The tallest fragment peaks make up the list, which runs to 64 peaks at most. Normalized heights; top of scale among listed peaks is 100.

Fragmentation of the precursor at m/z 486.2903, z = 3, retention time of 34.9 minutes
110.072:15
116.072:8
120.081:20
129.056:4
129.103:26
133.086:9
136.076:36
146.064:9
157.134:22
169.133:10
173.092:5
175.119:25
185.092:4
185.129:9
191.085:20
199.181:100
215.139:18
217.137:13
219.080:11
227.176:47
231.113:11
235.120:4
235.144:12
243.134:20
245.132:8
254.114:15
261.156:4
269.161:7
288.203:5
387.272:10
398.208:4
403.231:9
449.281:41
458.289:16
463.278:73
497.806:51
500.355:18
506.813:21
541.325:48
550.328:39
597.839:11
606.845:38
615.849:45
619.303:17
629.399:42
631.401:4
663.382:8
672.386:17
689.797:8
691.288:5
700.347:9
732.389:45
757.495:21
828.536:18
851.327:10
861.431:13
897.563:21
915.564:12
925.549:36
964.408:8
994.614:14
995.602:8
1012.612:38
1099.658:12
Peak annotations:
175.119: y(1)
185.092: SP internal
191.085: MS-CO internal
199.181: a(2)
215.139: EL-CO internal
217.137: LM-CO internal
219.080: MS internal
227.176: b(2)
243.134: EL internal
245.132: LM internal
288.203: y(2)
387.272: y(3)
449.281: y(8)-H2O 2+
458.289: y(8) 2+
497.806: y(9)-H2O 2+
500.355: y(4)
506.813: y(9) 2+
541.325: y(10)-H2O 2+
550.328: y(10) 2+
606.845: y(11)-H2O 2+
615.849: y(11) 2+
629.399: y(5)
663.382: y(12)-H2O 2+
672.386: y(12) 2+
757.495: y(6)
828.536: y(7)
915.564: y(8)
994.614: y(9)-H2O
1012.612: y(9)
1099.658: y(10)
Proposed sequence: ILMSPSAKELVLR, probability 99%
Mods: none | Chemical formula: C65H117N17O18S | Calculated mass: 1455.8483 Da | Matched intensity: 61% | Taxon: Homo sapiens | Measured neutral mass: 1455.849 Da | Stretches of unproven order: none

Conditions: The sample originates from Homo sapiens. Digestion of the proteins employed trypsin. Peptides were fragmented with HCD.